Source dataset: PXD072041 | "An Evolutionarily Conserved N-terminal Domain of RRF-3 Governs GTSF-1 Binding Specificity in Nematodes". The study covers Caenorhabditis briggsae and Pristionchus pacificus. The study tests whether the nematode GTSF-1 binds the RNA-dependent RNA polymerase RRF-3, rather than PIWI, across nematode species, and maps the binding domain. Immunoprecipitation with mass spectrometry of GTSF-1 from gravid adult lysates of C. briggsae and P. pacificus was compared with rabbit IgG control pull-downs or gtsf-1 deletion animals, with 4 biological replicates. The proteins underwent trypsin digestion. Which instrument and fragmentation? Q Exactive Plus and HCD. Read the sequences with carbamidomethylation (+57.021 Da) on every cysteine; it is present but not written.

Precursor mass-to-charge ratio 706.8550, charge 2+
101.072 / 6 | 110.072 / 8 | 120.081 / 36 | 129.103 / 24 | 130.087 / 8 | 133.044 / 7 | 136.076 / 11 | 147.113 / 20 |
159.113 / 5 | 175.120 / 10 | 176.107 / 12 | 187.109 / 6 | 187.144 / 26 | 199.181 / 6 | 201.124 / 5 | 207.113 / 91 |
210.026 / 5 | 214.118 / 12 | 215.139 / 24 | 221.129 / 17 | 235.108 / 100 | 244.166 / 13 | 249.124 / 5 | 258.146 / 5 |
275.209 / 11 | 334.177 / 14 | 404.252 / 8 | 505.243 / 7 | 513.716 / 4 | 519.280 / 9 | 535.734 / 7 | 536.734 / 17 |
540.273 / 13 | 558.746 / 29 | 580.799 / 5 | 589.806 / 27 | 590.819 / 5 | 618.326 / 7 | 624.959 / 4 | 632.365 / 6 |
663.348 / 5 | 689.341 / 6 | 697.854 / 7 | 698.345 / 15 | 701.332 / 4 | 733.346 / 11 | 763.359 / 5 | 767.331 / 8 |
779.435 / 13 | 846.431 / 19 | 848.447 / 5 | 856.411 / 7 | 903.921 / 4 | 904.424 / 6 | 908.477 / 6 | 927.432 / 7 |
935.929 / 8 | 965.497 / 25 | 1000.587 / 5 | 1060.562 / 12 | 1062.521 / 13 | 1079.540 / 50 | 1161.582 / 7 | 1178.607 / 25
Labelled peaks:
147.113,y1 +K
275.209,y2 +K
404.252,y3 +E
519.280,y4 +D
632.365,y5 +L
779.435,y6 +F
908.477,y7 +E
965.497,y8 +G
1079.540,y9 +N
540.273,y9^2+
1178.607,y10 +V
589.806,y10^2+
663.348,y11^2+ +F
235.108,b2 +SF
334.177,b3 +V
505.243,b5 +NG
129.103,y1-H2O
130.087,y1-NH3
1062.521,y9-NH3
1161.582,y10-NH3
580.799,y10-H2O^2+
207.113,a2
697.854,prec-H2O^2+
698.345,prec-NH3^2+
214.118,internal-VN
258.146,internal-EK
120.081,immonium F
Suggested sequence: SFVNGEFLDEKK
Probability correct: 0.99
Modified residues: none
Bonds covered: 11 of 11
Protein's organism: Pristionchus pacificus
Observed mass: 1411.695 Da
Order not fixed by the main ion series: none